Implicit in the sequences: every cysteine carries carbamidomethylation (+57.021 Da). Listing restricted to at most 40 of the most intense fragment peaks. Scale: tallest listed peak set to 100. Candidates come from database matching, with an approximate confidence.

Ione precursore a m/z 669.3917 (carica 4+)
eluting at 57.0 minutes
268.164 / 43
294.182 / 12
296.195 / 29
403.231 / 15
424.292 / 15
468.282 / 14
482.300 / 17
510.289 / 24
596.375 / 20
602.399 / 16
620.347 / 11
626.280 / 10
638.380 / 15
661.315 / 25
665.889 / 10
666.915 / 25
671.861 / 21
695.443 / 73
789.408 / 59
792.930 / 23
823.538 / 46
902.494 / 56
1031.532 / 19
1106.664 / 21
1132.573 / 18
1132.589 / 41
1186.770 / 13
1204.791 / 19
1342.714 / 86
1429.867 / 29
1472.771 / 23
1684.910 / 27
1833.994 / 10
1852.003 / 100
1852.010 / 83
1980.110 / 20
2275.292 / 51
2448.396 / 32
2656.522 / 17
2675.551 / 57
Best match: KVTAPVVKPAVIEPITEIKEENAAK (99%)
Mods: none
Elemental formula: C121H208N30O37
Precursor mass error: +2.3 ppm
Organism: Flavobacterium johnsoniae
Neutral mass: 2673.538 Da
Order taken from the database: K1-A4, P5-V6, P9-V11, N22-K25
Peak assignments:
268.16  APV internal
296.20  PVV internal
403.23  y4
424.29  PVVK internal
510.29  PAVIE internal
596.38  b6
602.40  b12^2
661.32  y6
666.92  b13^2
671.86  y12^2
695.44  b7
789.41  y7
792.93  y14^2
823.54  b8
902.49  y8
1031.53  y9
1132.59  y10
1186.77  b12-17
1342.71  y12
1429.87  b14
1833.99  y17-18
1852.00  y17
1980.11  y18
2275.29  y21

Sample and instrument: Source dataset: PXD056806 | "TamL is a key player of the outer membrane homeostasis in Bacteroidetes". Organism: Flavobacterium johnsoniae. Conditions of this sample: medium: CYE medium. Protease: trypsin. The instrument in this experiment was timsTOF Pro.